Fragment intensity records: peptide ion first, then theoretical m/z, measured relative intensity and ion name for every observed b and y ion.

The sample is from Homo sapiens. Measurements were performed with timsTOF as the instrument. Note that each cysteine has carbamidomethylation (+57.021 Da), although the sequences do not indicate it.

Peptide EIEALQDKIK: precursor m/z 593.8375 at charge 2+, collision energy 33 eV
372.177 Th / 0.302 [b3]
443.214 Th / 0.280 [b4]
503.319 Th / 0.302 [y4]
556.298 Th / 0.582 [b5]
631.377 Th / 0.720 [y5]
684.356 Th / 0.261 [b6]
744.461 Th / 1.000 [y6]
799.383 Th / 0.190 [b7]
927.478 Th / 0.239 [b8]
944.541 Th / 0.146 [y8]
1040.562 Th / 0.134 [b9]

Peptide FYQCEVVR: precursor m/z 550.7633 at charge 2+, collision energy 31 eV
274.187 Th / 0.070 [y2]
373.256 Th / 0.075 [y3]
439.198 Th / 0.073 [b3]
502.298 Th / 0.131 [y4]
662.329 Th / 0.385 [y5]
790.388 Th / 1.000 [y6]
926.408 Th / 0.051 [b7]
953.451 Th / 0.202 [y7]

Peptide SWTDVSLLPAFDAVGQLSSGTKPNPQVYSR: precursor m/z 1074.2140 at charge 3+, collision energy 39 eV
274.119 Th / 0.209 [b2]
375.166 Th / 0.388 [b3]
425.214 Th / 0.381 [y3]
490.193 Th / 0.278 [b4]
589.262 Th / 0.428 [b5]
667.347 Th / 0.425 [y12++]
676.294 Th / 0.161 [b6]
789.378 Th / 0.114 [b7]
863.437 Th / 0.125 [y7]
902.462 Th / 0.564 [b8]
1088.585 Th / 0.161 [y9]
1111.564 Th / 0.601 [y21++]
1160.090 Th / 1.000 [y22++]
1216.632 Th / 0.282 [y23++]
1217.620 Th / 0.381 [b11]
1273.174 Th / 0.205 [y24++]
1316.690 Th / 0.308 [y25++]
1366.224 Th / 0.168 [y26++]
1423.738 Th / 0.172 [y27++]
1474.262 Th / 0.267 [y28++]
1559.774 Th / 0.293 [b15]

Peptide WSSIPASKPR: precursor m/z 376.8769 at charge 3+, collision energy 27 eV
272.172 Th / 0.644 [y2]
328.198 Th / 1.000 [y6++]
361.151 Th / 0.617 [b3]
400.267 Th / 0.487 [y3]
487.299 Th / 0.469 [y4]
558.336 Th / 0.322 [y5]
655.389 Th / 0.617 [y6]

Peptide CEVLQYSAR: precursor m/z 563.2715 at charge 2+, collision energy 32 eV
246.156 Th / 0.099 [y2]
290.081 Th / 0.138 [b2]
333.188 Th / 0.140 [y3]
389.149 Th / 0.289 [b3]
496.251 Th / 0.193 [y4]
502.233 Th / 0.129 [b4]
624.310 Th / 0.640 [y5]
630.292 Th / 0.081 [b5]
737.394 Th / 1.000 [y6]
836.462 Th / 0.704 [y7]
965.505 Th / 0.083 [y8]

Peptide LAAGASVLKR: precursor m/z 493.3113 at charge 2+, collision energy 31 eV
303.214 Th / 0.358 [y2]
416.298 Th / 0.172 [y3]
515.366 Th / 0.412 [y4]
602.398 Th / 0.459 [y5]
673.436 Th / 0.541 [y6]
730.457 Th / 0.771 [y7]
801.494 Th / 1.000 [y8]
872.531 Th / 0.409 [y9]

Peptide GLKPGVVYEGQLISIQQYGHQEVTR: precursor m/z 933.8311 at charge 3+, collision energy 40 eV
299.208 Th / 0.624 [b3]
375.235 Th / 0.776 [y3]
453.282 Th / 0.968 [b5]
504.278 Th / 0.344 [y4]
552.350 Th / 0.520 [b6]
559.273 Th / 0.872 [y9++]
814.482 Th / 0.416 [b8]
826.417 Th / 0.616 [y7]
943.525 Th / 0.600 [b9]
989.480 Th / 1.000 [y8]
993.506 Th / 0.656 [y17++]
1117.538 Th / 0.520 [y9]
1124.572 Th / 0.528 [y19++]
1128.605 Th / 0.472 [b11]
1148.608 Th / 0.544 [b21++]
1251.143 Th / 0.392 [y22++]
1262.663 Th / 0.704 [b23++]
1445.713 Th / 0.512 [y12]

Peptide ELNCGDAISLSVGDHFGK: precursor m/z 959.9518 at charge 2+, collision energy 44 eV
488.262 Th / 0.975 [y4]
517.208 Th / 0.654 [b4]
660.310 Th / 0.457 [y6]
760.293 Th / 0.753 [b7]
846.410 Th / 0.457 [y8]
873.377 Th / 1.000 [b8]
959.495 Th / 0.802 [y9]
960.409 Th / 0.766 [b9]
1046.526 Th / 0.309 [y10]
1159.611 Th / 0.457 [y11]
1230.648 Th / 0.358 [y12]
1431.642 Th / 0.481 [b14]
1562.727 Th / 0.802 [y15]